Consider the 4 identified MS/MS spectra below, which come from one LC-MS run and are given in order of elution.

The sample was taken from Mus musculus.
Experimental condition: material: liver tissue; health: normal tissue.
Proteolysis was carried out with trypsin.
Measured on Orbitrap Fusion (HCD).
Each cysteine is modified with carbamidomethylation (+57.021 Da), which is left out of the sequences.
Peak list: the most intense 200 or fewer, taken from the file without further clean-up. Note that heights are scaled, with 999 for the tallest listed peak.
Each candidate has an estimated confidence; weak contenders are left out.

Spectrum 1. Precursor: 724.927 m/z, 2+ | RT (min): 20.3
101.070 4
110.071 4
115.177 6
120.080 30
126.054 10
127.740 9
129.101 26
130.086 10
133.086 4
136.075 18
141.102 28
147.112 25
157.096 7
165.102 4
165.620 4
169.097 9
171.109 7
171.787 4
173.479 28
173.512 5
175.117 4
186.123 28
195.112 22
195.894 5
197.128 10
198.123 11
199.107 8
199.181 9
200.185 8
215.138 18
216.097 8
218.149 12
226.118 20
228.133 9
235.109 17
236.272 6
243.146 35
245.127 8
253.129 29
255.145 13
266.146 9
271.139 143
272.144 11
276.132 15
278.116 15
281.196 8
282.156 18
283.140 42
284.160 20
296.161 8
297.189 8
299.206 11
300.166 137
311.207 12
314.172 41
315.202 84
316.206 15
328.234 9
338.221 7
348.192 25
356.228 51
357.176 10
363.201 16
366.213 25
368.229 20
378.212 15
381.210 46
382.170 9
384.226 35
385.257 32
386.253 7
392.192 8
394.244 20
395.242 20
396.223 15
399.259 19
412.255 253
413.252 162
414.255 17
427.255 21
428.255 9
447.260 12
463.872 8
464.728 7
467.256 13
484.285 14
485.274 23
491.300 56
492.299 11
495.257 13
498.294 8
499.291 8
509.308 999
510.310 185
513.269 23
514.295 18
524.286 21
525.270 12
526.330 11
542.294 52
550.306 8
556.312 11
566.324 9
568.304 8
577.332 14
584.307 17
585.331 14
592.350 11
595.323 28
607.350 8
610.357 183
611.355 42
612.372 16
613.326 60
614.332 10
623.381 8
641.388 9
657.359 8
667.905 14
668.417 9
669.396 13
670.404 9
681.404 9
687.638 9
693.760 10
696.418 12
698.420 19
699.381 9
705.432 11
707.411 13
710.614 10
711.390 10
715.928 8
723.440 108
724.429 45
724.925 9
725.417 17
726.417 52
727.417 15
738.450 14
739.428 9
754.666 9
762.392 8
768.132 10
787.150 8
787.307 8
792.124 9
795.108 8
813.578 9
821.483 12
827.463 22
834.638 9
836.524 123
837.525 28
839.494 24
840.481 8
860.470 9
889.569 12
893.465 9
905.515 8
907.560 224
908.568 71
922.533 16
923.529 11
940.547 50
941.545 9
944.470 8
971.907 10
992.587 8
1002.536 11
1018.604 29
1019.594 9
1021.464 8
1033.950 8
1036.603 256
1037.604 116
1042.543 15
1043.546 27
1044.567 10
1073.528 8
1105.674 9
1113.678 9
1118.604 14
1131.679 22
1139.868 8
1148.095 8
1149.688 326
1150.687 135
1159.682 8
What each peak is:
ion	m/z
y1 +K	147.112
y2 +A	218.149
y3 +P	315.202
y4 +P	412.255
y5 +P	509.308
y6 +T	610.357
y8 +II	836.524
y9 +A	907.560
y10 +E	1036.603
y11 +L	1149.688
y12²⁺ +K(gg)	696.418
b2 +GK(gg)	300.166
b3 +L	413.252
b4 +E	542.294
b5 +A	613.326
b7 +II	839.494
b8 +T	940.547
y1-H2O	129.101
y1-NH3	130.086
y3-H2O	297.189
y4-H2O	394.244
y6-H2O	592.350
y7-H2O	705.432
y11-H2O	1131.679
b2-H2O	282.156
b2-NH3	283.140
b3-H2O	395.242
b3-NH3	396.223
b4-H2O	524.286
b4-NH3	525.270
b5-H2O	595.323
b7-H2O	821.483
b8-H2O	922.533
b9-H2O	1019.594
b11-H2O²⁺	607.350
a3	385.257
a4	514.295
a5	585.331
parent-H2O²⁺	715.928
parent²⁺	724.925
internal-PA-CO	141.102
internal-PA	169.097
internal-PP	195.112
internal-IT-H2O	197.128
internal-TP	199.107
internal-IT	215.138
internal-TPP	296.161
internal-LEA	314.172
internal-K(gg)L-CO	328.234
internal-K(gg)L	356.228
internal-PPPA	363.201
internal-AIIT	399.259
internal-LEAI	427.255
internal-K(gg)LE	485.274
internal-K(gg)LEA	556.312
y3 M+1	316.206
b3 M+1	414.255
internal-LEAI M+1	428.255
y5 M+1	510.310
y6 M+1	611.355
b5 M+1	614.332
y8 M+1	837.525
y9 M+1	908.568
b8-H2O M+1	923.529
b8 M+1	941.545
y10 M+1	1037.604
y11 M+1	1150.687
Best match: GK(gg)LEAIITPPPAK - confident

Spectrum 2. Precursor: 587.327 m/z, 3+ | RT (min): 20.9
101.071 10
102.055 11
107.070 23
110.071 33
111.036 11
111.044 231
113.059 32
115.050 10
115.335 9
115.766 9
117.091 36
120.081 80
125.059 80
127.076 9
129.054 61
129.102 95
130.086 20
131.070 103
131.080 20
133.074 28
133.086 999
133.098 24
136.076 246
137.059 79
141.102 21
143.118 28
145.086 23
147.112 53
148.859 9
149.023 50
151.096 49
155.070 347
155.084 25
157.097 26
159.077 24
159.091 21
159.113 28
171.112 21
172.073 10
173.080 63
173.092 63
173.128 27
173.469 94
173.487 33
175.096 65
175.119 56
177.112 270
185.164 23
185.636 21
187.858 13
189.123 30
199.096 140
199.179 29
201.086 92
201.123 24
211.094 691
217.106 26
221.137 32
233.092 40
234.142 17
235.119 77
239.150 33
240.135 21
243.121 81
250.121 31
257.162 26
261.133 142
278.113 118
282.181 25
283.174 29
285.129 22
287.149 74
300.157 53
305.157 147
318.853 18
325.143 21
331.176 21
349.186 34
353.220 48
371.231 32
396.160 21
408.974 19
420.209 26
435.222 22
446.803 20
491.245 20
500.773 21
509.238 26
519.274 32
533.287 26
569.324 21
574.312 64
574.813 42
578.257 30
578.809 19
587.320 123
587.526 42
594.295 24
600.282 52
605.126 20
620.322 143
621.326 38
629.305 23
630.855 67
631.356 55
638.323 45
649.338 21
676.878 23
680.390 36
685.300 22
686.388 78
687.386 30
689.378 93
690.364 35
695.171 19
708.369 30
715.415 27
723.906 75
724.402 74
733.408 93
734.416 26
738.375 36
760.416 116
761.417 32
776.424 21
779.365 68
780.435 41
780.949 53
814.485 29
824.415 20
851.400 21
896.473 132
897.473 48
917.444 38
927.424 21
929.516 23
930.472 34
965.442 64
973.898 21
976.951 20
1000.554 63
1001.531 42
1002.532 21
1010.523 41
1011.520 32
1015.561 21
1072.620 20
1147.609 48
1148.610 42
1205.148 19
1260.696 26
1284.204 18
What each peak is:
ion	m/z
y1 +K	147.112
y5	686.388
y6 +K	814.485
y7 +D	929.516
y8 +A	1000.554
y8²⁺	500.773
y9 +F	1147.609
y9²⁺	574.312
y10 +I	1260.696
y10²⁺	630.855
y11²⁺ +V	680.390
y12²⁺ +S	723.906
y13²⁺ +L	780.435
b2 +AE	201.086
b7	760.416
y1-H2O	129.102
y1-NH3	130.086
y2-NH3	201.123
a2	173.092
Imm-E	102.055
Imm-F	120.081
y9²⁺ M+1	574.813
y10²⁺ M+1	631.356
y5 M+1	687.386
y12²⁺ M+1	724.402
b7 M+1	761.417
y9 M+1	1148.610
Best match: AELSVIFADKPEK(gg)AK - fairly confident

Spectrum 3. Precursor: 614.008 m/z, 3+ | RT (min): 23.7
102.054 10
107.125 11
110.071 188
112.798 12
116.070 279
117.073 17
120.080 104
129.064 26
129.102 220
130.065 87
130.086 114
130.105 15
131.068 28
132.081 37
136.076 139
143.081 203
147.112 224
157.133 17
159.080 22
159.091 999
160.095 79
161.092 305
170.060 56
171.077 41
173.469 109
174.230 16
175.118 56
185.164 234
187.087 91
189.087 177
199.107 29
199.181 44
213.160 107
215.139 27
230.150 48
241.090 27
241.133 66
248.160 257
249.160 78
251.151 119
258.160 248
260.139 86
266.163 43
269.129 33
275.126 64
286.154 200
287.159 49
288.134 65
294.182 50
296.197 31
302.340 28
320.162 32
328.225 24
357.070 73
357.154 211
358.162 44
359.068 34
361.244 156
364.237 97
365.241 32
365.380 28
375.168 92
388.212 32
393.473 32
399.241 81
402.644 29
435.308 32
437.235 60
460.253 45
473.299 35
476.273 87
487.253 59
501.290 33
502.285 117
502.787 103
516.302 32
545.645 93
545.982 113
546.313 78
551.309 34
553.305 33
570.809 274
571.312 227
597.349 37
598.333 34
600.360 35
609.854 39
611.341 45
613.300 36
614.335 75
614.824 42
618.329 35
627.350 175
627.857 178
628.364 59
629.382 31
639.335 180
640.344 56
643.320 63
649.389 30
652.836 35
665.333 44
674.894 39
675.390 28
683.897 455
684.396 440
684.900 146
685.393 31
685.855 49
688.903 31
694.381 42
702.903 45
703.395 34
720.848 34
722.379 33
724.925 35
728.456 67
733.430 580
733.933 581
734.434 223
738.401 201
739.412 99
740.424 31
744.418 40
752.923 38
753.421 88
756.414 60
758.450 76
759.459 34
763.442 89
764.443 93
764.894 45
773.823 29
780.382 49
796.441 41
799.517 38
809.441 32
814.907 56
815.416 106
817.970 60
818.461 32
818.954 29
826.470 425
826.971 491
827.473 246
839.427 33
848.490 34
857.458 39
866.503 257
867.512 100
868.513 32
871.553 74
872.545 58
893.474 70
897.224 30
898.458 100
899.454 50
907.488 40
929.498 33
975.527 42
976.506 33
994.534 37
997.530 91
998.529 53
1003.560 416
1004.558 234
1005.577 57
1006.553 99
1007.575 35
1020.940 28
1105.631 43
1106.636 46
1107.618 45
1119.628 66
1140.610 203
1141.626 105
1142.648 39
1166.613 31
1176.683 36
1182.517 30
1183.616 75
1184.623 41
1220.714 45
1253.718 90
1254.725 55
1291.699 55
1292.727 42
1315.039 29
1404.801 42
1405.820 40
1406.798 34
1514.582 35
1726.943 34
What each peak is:
ion	m/z
y1 +K	147.112
y2 +T	248.160
y3 +L	361.244
y4 +D	476.273
y5 +Y	639.335
y6 +V	738.401
y7 +K	866.503
y8 +H	1003.560
y8²⁺	502.285
y9 +H	1140.610
y9²⁺	570.809
y10 +L	1253.718
y10²⁺	627.350
y11²⁺ +I	683.897
y12²⁺ +V	733.430
y13²⁺ +W	826.470
b2 +ST	189.087
b3 +W	375.168
y1-H2O	129.102
y1-NH3	130.086
y2-H2O	230.150
y2-NH3²⁺	116.070
y7-H2O	848.490
y11-H2O²⁺	674.894
y12-NH3²⁺	724.925
y13-NH3²⁺	817.970
b2-H2O	171.077
b3-H2O	357.154
a2	161.092
internal-VI-CO	185.164
internal-VI	213.160
internal-LT	215.139
internal-LH	251.151
internal-WV-CO	258.160
internal-TW-CO	260.139
internal-HK	266.163
internal-HH	275.126
internal-WV	286.154
internal-TW	288.134
internal-ILH	364.237
internal-LHH	388.212
internal-WVI	399.241
internal-ILHH	501.290
internal-LHHK	516.302
Imm-H	110.071
Imm-Y	136.076
Imm-W	159.091
y1-H2O M+1	130.105
Imm-W M+1	160.095
internal-WV M+1	287.159
internal-ILH M+1	365.241
y8²⁺ M+1	502.787
y9²⁺ M+1	571.312
y10²⁺ M+1	627.857
y10²⁺ M+2	628.364
y5 M+1	640.344
y11-H2O²⁺ M+1	675.390
y11²⁺ M+1	684.396
y11²⁺ M+2	684.900
y12²⁺ M+1	733.933
y12²⁺ M+2	734.434
y13²⁺ M+1	826.971
y13²⁺ M+2	827.473
y7 M+1	867.512
y7 M+2	868.513
y8 M+1	1004.558
y10 M+1	1254.725
Best match: STWVILHHKVYDLTK - confident

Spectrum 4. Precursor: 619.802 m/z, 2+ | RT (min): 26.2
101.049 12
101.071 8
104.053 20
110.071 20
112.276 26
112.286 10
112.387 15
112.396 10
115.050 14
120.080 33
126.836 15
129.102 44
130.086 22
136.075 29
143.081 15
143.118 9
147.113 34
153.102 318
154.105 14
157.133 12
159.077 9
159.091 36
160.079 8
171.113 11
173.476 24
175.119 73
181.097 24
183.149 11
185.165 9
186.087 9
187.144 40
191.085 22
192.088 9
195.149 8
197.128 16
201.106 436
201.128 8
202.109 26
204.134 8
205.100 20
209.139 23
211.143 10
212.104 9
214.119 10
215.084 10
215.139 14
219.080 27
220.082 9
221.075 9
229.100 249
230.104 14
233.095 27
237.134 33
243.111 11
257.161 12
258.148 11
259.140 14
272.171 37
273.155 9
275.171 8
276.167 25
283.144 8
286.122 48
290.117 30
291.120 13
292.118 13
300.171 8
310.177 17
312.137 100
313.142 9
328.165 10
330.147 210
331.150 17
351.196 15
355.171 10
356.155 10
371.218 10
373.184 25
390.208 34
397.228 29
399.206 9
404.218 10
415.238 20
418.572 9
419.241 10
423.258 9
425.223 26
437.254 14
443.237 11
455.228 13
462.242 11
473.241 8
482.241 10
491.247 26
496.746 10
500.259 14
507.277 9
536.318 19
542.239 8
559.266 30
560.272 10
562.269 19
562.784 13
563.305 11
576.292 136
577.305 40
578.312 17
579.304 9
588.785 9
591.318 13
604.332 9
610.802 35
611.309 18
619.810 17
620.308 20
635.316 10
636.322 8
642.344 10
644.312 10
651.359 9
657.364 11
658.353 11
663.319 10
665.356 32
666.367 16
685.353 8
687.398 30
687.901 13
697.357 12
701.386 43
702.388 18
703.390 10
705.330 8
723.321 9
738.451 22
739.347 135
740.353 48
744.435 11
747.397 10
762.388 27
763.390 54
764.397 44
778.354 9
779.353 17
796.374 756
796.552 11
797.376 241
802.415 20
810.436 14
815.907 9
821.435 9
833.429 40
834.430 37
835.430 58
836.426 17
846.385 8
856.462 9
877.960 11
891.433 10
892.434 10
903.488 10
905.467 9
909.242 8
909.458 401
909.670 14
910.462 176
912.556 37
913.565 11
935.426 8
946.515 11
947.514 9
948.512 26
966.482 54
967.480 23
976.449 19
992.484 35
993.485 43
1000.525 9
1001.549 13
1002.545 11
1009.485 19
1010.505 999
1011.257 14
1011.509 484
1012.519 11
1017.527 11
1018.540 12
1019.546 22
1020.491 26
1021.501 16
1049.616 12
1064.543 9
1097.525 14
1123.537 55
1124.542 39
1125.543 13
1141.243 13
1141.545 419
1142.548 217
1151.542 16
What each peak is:
ion	m/z
y1 +R	175.119
y2 +T	276.167
y3 +N	390.208
y4 +W	576.292
y5 +Y	739.347
y6 +G	796.374
y7 +L	909.458
y7²⁺	455.228
y8 +T	1010.505
y9 +M	1141.545
b2 +PM	229.100
b3 +T	330.147
b4 +L	443.237
b5 +G	500.259
b6 +Y	663.319
y2-NH3	259.140
y3-NH3	373.184
y4-NH3	559.266
y6-NH3	779.353
y8-H2O	992.484
y8-NH3	993.485
y8-H2O²⁺	496.746
y9-H2O	1123.537
y9-H2O²⁺	562.269
b3-H2O	312.137
b4-H2O	425.223
b5-H2O	482.241
a2	201.106
a4	415.238
parent-H2O²⁺	610.802
internal-LG-CO	143.118
internal-LG	171.113
internal-TL-CO	187.144
internal-TL-H2O	197.128
internal-MT-CO	205.100
internal-MT-H2O	215.084
internal-TL	215.139
internal-MT	233.095
Imm-M	104.053
Imm-Y	136.075
Imm-W	159.091
a2 M+1	202.109
b2 M+1	230.104
b3-H2O M+1	313.142
b3 M+1	331.150
y4-NH3 M+1	560.272
parent-H2O²⁺ M+1	611.309
y5 M+1	740.353
y6 M+1	797.376
y7 M+1	910.462
y8 M+1	1011.509
y8 M+2	1012.519
y9-H2O M+1	1124.542
y9-H2O M+2	1125.543
y9 M+1	1142.548
Best match: PMTLGYWNTR - confident
Further peaks fit a co-eluting peptide: SMALAWASSGVR, 2+, precursor 618.31. Ions: b2 219.080, b3 290.117, y7 762.388, y8 833.429, y9 946.515